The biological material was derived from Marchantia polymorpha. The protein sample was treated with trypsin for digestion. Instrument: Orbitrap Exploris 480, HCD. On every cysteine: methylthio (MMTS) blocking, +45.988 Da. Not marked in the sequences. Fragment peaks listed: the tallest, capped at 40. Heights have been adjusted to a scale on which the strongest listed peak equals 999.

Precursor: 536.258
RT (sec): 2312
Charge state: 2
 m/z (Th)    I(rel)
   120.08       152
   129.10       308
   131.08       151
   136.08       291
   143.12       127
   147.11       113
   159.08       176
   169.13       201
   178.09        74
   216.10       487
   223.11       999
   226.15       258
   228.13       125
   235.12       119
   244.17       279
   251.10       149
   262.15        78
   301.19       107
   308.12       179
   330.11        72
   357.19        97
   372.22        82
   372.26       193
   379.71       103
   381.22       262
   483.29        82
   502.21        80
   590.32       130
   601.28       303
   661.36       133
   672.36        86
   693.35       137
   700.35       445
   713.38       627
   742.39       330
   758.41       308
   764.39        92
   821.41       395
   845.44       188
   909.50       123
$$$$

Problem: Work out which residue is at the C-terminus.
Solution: The residue is lysine (K).

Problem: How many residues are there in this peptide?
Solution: 11 residues in total.

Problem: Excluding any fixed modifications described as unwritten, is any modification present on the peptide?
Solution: Modifications to report: none.

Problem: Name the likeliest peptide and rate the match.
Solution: SYGASAYGAPK 99%

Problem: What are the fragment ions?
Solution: 147.11 is y1+ | 244.17 is y2+ | 372.22 is y4+ | 693.35 is y7+ | 764.39 is y8+ | 821.41 is y9+ | 251.10 is b2+ | 308.12 is b3+ | 129.10 is y1-H2O+ | 226.15 is y2-H2O+ | 223.11 is a2+ | 216.10 is internal GAS | 136.08 is imm. Y

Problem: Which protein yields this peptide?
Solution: Uncharacterized protein (AXG93_1998s1250, A0A176VPV7), residues 198 to 208.

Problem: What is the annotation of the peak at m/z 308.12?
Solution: m/z 308.12, ion b3+, the first 3 residues (SYG), charge 1+.

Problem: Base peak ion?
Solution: The ion a2+ accounts for m/z 223.11: the first 2 residues (SY), charge 1+, minus CO.